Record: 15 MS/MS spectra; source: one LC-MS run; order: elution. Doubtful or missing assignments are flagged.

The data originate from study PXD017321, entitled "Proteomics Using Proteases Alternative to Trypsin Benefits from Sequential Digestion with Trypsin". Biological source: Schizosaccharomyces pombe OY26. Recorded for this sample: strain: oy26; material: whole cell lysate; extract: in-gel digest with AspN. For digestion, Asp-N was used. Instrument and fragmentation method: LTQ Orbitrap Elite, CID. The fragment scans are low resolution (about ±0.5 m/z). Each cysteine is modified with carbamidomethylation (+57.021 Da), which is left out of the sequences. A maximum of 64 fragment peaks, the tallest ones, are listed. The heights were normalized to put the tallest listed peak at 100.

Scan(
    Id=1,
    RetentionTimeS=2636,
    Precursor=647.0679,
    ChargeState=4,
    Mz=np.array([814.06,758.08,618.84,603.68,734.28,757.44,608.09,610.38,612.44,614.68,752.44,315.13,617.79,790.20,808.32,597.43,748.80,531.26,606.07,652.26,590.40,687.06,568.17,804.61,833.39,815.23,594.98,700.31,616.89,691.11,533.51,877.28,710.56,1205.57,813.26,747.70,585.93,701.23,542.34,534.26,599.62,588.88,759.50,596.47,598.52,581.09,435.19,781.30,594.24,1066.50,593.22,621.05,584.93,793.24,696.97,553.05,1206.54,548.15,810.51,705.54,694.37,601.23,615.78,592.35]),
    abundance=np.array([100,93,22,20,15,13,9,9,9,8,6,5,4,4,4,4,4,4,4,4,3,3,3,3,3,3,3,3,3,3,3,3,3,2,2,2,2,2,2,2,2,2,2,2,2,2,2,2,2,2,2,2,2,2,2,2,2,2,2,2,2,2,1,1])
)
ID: DAEKHAPEQQAPPPQQPAHAAAPAQ
Probability correct: 0.99
Other candidates: none
PTMs: none; Formula: C111H169N35O37; Precursor neutral mass: 2584.242 Da
Peak labels:
  315.13 y3
  603.68 b11^2
  652.26 b6
  700.31 b13^2
  734.28 b21^3
  748.80 b14^2
  757.44 y22^3
  758.08 b22^3
  814.06 b24^3
  833.39 y9
  1205.57 b11
  1206.54 b11+i

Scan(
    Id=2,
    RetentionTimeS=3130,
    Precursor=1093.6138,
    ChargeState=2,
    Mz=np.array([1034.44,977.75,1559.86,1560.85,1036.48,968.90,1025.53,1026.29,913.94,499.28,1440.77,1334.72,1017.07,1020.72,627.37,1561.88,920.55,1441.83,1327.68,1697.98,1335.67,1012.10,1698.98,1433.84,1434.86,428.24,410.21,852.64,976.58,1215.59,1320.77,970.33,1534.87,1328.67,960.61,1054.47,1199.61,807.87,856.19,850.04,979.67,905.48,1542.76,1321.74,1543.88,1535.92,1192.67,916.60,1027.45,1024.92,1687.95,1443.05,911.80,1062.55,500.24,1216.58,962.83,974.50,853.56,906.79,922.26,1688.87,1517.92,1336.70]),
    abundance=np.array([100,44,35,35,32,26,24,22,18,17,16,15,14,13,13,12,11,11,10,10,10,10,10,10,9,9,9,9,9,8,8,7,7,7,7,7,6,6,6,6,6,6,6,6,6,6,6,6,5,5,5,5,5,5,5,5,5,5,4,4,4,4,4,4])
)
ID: DIKAAKPKPENKLTYQQLT
Probability correct: 0.99
Other candidates: none
PTMs: none; Formula: C98H164N26O30; Precursor neutral mass: 2185.213 Da
Peak labels:
  410.21 b4-H2O
  428.24 b4
  499.28 b5
  500.24 b5+i
  627.37 b6
  852.64 b8
  853.56 b8+i
  976.58 y8-H2O
  977.75 b17^2
  979.67 y17^2
  1034.44 b18^2
  1036.48 y18^2
  1192.67 b11
  1320.77 b12
  1321.74 b12+i
  1334.72 y11
  1335.67 y11+i
  1433.84 b13
  1434.86 b13+i
  1517.92 b14-NH3
  1534.87 b14
  1535.92 b14+i
  1542.76 y13-NH3
  1543.88 y13-NH3+i
  1559.86 y13
  1560.85 y13+i
  1687.95 y14
  1688.87 y14+i
  1697.98 b15
  1698.98 b15+i

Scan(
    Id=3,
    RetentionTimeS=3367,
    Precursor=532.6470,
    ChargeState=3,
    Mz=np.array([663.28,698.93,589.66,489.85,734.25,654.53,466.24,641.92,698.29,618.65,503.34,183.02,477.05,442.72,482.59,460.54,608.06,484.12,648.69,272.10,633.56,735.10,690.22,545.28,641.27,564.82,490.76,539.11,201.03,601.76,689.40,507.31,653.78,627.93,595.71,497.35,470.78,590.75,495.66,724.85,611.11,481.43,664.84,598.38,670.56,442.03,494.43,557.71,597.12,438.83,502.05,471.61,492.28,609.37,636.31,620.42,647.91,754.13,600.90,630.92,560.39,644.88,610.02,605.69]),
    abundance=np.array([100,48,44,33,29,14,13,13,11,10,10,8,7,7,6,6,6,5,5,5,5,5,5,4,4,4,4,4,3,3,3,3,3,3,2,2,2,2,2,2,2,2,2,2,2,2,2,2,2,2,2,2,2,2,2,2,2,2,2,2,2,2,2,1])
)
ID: [+42.0106]-SAAFTISKKRKFVA
Probability correct: 0.99
Other candidates: none
PTMs: acetylation on the N-terminus; Formula: C74H122N20O19; Precursor neutral mass: 1594.919 Da
Peak labels:
  183.02 b2-H2O
  201.03 b2
  272.10 b3
  466.24 y12^3
  489.85 y13^3
  503.34 b13^3
  589.66 y10^2
  663.28 y11^2
  698.29 y12^2
  734.25 y13^2

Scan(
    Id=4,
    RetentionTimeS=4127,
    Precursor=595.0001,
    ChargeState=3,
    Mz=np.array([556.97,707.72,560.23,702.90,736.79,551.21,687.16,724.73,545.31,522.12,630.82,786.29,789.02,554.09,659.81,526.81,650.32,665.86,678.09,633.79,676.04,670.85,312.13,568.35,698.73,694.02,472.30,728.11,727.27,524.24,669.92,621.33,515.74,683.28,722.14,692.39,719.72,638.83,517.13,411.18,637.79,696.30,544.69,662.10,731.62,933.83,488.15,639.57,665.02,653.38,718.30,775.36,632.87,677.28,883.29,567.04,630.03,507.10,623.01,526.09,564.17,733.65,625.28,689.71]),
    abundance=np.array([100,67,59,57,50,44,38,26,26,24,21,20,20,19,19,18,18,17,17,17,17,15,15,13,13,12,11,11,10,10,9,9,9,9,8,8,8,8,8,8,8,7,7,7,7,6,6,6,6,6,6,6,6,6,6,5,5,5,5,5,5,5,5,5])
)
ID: DPVVLGKVRAIQHYTS
Probability correct: 0.99
Other candidates: none
PTMs: none; Formula: C80H131N23O23; Precursor neutral mass: 1781.978 Da
Peak labels:
  312.13 b3
  411.18 b4
  488.15 y8^2
  507.10 y4
  524.24 b5
  556.97 y15^3
  560.23 b15^3
  638.83 b12^2
  687.16 y12^2
  692.39 b7-NH3
  707.72 b13^2
  736.79 y13^2
  786.29 y14^2
  789.02 b14^2

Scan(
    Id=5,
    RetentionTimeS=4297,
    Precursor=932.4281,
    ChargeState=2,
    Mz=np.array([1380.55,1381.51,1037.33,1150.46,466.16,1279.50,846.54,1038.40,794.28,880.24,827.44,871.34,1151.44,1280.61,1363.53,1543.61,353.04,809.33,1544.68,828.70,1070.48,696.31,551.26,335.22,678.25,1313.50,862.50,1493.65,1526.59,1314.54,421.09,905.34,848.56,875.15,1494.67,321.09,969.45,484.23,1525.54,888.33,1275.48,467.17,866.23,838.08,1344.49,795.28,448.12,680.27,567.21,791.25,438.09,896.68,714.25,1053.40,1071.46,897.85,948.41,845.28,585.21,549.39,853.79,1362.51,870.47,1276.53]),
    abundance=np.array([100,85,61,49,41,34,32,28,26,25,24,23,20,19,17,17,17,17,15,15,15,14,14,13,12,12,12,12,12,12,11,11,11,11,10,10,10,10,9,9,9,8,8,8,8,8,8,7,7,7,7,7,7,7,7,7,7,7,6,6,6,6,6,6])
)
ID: DGPTITELNENETEKSS
Probability correct: 0.99
Other candidates: none
PTMs: none; Formula: C75H122N20O35; Precursor neutral mass: 1862.842 Da
Peak labels:
  321.09 y3
  353.04 b4-H2O
  466.16 b5-H2O
  467.17 b5-H2O+i
  484.23 b5
  551.26 y5
  567.21 b6-H2O
  585.21 b6
  680.27 y6
  696.31 b7-H2O
  714.25 b7
  794.28 y7
  795.28 y7+i
  809.33 b8-H2O
  827.44 b8
  846.54 y15^2
  875.15 y16^2
  905.34 y8-H2O
  1037.33 y9
  1038.40 y9+i
  1053.40 b10-NH3
  1070.48 b10
  1071.46 b10+i
  1150.46 y10
  1151.44 y10+i
  1279.50 y11
  1280.61 y11+i
  1313.50 b12
  1314.54 b12+i
  1362.51 y12-H2O
  1363.53 y12-NH3
  1380.55 y12
  1381.51 y12+i
  1493.65 y13
  1494.67 y13+i
  1525.54 b14-H2O
  1526.59 b14-NH3
  1543.61 b14
  1544.68 b14+i

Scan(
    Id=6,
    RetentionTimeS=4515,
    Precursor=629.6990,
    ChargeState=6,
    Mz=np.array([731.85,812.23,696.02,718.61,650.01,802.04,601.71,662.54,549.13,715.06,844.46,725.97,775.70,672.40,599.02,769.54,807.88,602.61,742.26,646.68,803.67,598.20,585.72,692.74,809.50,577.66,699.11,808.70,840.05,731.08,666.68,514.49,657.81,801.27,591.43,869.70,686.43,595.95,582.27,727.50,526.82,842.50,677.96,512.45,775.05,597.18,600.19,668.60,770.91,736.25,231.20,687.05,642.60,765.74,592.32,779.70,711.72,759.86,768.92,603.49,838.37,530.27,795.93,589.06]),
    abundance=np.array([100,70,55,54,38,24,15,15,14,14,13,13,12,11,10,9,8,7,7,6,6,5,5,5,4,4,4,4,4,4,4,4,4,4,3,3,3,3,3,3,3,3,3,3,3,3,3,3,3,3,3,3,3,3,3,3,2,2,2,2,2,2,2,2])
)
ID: DAITEPLKFIDQPLPIIKAENKEAAPAKKAEKKK
Probability correct: 0.90
Other candidates: none
PTMs: none; Formula: C172H290N44O50; Precursor neutral mass: 3772.150 Da
Peak labels:
  530.27 b5
  650.01 y12^2
  731.85 y20^3 or y6
  769.54 y21^3
  844.46 y23^3

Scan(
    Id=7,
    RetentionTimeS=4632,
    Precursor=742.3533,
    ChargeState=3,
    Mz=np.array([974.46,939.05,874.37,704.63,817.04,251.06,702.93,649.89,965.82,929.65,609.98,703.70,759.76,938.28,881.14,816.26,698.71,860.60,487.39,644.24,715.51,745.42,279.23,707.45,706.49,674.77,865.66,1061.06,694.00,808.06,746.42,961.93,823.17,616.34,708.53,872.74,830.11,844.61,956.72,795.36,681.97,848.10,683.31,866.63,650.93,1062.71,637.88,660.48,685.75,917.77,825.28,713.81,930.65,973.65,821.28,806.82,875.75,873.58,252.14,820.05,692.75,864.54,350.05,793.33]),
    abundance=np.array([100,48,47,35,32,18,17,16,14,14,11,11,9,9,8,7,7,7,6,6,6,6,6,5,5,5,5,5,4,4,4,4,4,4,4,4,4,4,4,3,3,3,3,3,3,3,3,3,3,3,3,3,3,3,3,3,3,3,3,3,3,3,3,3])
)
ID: DYAEDNLWRTTDEEKRAL
Probability correct: 0.99
Other candidates: none
PTMs: none; Formula: C95H145N27O35; Precursor neutral mass: 2224.038 Da
Peak labels:
  251.06 a2
  279.23 b2
  487.39 y4
  609.98 y10^2
  616.34 y5
  649.89 y16^3
  702.93 y11^2
  745.42 y6
  759.76 y12^2
  821.28 b7
  860.60 y7
  874.37 y14^2
  929.65 y15-H2O^2
  938.28 y15^2
  974.46 y16^2
  1062.71 y9

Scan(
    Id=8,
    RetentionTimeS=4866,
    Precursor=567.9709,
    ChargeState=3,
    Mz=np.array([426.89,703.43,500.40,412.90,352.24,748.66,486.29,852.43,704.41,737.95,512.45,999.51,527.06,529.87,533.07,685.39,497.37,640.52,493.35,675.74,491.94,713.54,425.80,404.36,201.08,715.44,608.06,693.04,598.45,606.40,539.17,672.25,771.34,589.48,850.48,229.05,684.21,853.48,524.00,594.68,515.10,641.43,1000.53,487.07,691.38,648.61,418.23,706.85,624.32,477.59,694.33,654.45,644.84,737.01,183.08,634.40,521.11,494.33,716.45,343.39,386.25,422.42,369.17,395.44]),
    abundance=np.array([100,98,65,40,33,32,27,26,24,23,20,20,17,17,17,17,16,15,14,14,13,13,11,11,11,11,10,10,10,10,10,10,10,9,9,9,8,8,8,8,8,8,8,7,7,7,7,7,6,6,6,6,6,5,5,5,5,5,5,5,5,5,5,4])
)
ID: DLMKNLHFPLASKTS
Probability correct: 0.99
Other candidates: none
PTMs: none; Formula: C76H124N20O22S; Precursor neutral mass: 1700.891 Da
Peak labels:
  201.08 a2
  229.05 b2
  352.24 y7^2
  422.42 y4
  425.80 y8^2
  426.89 b7^2
  493.35 y5
  500.40 b8^2
  529.87 y14^3
  533.07 b14^3
  606.40 y6
  608.06 y11^2
  672.25 y12^2
  703.43 y7
  704.41 y7+i
  715.44 b6
  716.45 b6+i
  748.66 b13^2
  850.48 y8
  852.43 b7
  853.48 b7+i
  999.51 b8
  1000.53 b8+i

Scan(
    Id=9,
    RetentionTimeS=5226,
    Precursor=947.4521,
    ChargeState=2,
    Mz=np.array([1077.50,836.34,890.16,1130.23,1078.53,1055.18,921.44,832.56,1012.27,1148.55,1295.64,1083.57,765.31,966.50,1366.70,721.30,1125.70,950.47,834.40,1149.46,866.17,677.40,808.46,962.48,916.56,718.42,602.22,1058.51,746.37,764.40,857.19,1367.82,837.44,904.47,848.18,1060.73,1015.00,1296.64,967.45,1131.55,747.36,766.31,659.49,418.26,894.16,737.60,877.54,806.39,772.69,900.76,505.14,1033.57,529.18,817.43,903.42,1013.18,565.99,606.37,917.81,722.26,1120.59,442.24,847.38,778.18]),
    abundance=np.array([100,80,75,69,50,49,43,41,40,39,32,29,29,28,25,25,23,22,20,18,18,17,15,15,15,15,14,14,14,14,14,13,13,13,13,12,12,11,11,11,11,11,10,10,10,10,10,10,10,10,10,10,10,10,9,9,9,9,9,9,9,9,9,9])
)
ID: DDRNTYALKAFASTASY
Probability correct: 0.99
Other candidates: none
PTMs: none; Formula: C83H124N22O29; Precursor neutral mass: 1892.890 Da
Peak labels:
  602.22 b5
  746.37 y7
  765.31 b6
  766.31 b6+i
  817.43 y8
  832.56 y15^2
  836.34 b7
  837.44 b7+i
  890.16 y16^2
  1058.51 y10
  1077.50 b9
  1078.53 b9+i
  1120.59 a10
  1131.55 b10-NH3
  1148.55 b10
  1149.46 b10+i
  1295.64 b11
  1296.64 b11+i
  1366.70 b12
  1367.82 b12+i

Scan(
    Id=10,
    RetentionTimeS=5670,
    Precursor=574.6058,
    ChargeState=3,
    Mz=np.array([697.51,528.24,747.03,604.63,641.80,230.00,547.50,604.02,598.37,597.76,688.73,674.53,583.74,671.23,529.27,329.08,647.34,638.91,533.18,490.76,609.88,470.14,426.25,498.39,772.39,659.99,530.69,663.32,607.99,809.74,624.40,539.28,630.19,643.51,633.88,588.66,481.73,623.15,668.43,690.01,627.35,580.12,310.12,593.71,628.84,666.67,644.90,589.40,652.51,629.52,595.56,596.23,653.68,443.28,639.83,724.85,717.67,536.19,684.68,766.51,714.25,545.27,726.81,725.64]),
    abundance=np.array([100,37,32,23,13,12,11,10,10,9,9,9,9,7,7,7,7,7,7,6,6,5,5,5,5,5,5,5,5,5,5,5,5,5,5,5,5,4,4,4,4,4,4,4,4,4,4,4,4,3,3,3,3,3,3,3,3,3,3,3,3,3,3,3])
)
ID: DNVWNLEHSVFAPHG
Probability correct: 0.99
Other candidates: none
PTMs: none; Formula: C78H108N22O23; Precursor neutral mass: 1720.796 Da
Peak labels:
  230.00 b2
  310.12 y3
  329.08 b3
  528.24 y5
  529.27 y5+i
  547.50 y10^2
  597.76 b10^2
  604.63 y11^2
  627.35 y6
  688.73 y12-NH3^2 or y12-H2O^2
  697.51 y12^2
  747.03 y13^2

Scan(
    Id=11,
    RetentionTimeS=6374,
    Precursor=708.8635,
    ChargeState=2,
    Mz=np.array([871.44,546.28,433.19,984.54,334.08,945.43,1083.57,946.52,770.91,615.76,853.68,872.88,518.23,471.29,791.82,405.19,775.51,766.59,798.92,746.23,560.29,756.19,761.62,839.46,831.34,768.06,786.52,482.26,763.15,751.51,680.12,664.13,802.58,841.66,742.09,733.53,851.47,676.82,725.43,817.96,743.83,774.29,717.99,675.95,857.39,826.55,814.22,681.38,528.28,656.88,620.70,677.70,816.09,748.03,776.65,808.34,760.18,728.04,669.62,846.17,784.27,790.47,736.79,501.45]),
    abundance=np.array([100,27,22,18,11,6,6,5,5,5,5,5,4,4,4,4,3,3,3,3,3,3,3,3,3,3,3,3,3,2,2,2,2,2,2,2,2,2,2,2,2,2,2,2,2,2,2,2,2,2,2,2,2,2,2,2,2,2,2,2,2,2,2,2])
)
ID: DAM[+15.9949]VIPTLYGALH
Probability correct: 0.99
Other candidates: none
PTMs: oxidation on M3; Formula: C64H101N15O19S; Precursor neutral mass: 1415.712 Da
Peak labels:
  334.08 b3
  405.19 a4
  433.19 b4
  518.23 a5
  546.28 b5
  560.29 y5
  839.46 b8-H2O
  857.39 b8
  871.44 y8
  984.54 y9
  1083.57 y10

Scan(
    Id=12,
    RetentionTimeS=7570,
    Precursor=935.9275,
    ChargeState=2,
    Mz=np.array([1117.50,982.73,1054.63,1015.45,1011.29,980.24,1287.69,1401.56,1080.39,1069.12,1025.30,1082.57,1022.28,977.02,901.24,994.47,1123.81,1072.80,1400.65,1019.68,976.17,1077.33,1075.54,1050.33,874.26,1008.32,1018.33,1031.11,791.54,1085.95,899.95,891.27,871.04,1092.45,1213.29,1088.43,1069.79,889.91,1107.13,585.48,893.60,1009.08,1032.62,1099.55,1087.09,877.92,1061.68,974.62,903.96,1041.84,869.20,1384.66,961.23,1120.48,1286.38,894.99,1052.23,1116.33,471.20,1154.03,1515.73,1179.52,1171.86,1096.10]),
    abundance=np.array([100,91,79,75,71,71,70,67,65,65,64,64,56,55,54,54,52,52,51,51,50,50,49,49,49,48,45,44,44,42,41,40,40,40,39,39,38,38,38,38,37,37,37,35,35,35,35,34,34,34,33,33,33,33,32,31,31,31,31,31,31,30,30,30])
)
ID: DQIGMFCYTGLNPQQV
Probability correct: 0.90
Other candidates: none
PTMs: only the fixed ones; Formula: C81H123N21O26S2; Precursor neutral mass: 1869.840 Da
Peak labels:
  471.20 y4
  585.48 y5
  1015.45 b8
  1019.68 y9
  1179.52 y10
  1400.65 b12

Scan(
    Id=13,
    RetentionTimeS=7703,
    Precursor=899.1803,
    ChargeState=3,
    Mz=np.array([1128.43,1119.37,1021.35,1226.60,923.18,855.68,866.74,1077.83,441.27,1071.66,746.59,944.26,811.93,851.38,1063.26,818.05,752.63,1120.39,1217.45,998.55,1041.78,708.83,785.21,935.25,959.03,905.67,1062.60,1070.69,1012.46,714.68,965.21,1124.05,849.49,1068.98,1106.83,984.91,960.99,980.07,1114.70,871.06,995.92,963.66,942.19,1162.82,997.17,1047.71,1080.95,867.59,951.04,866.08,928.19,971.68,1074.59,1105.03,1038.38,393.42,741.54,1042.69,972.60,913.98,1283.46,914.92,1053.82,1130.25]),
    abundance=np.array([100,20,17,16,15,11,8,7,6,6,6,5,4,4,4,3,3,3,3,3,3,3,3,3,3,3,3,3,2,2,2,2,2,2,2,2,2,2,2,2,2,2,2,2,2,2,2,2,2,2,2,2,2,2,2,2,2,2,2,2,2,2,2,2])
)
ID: DREGIVKAYKELEAELPVTIPVII
Probability correct: 0.90
Other candidates: none
PTMs: none; Formula: C124H207N29O37; Precursor neutral mass: 2694.519 Da
Peak labels:
  855.68 b23^3
  866.74 b15^2
  923.18 b16^2
  1021.35 b18^2
  1071.66 b19^2
  1119.37 b20-H2O^2 or y20^2
  1128.43 b20^2
  1226.60 b22^2

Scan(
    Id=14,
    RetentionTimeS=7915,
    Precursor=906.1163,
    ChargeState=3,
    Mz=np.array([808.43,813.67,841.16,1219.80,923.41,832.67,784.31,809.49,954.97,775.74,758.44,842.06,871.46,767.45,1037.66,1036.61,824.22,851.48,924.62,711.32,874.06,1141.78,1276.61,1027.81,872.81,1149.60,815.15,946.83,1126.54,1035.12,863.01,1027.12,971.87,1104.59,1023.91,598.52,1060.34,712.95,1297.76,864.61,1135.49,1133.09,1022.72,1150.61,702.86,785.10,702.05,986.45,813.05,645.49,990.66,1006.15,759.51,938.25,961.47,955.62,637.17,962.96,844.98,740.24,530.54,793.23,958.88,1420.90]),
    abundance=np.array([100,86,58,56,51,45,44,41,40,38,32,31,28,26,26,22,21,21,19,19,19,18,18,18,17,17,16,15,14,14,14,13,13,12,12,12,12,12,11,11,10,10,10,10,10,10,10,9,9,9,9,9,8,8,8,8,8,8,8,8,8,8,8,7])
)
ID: DANGNSNQRAFNMFILDPIYRIF
Probability correct: 0.99
Other candidates: none
PTMs: none; Formula: C122H182N34O35S; Precursor neutral mass: 2715.327 Da
Peak labels:
  645.49 b12^2
  711.32 y5
  784.31 b14^2
  808.43 y6
  809.49 y6+i
  813.67 b21^3
  841.16 b15^2
  844.98 y13^2
  923.41 y7
  954.97 b17^2
  958.88 y15^2
  1022.72 y16^2
  1036.61 y8
  1060.34 b19^2
  1141.78 b20^2
  1149.60 y9
  1150.61 y9+i
  1219.80 b21^2
  1276.61 b22^2

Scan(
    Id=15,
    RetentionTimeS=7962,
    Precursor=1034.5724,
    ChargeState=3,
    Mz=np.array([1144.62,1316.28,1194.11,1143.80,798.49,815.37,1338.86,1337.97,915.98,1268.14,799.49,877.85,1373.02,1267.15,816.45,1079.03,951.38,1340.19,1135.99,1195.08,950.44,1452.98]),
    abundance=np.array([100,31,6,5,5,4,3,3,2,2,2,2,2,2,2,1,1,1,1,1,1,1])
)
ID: DLENPFVPFSSGLFVDPIASKVVIERLL
Probability correct: 0.60
Other candidates: anything else, probability 0.40
Precursor neutral mass: 3100.695 Da
Peak labels:
  798.49 b7-NH3
  799.49 b7-NH3+i
  815.37 b7
  816.45 b7+i
  915.98 y25^3
  1144.62 y21^2
  1194.11 y22^2
  1337.97 y12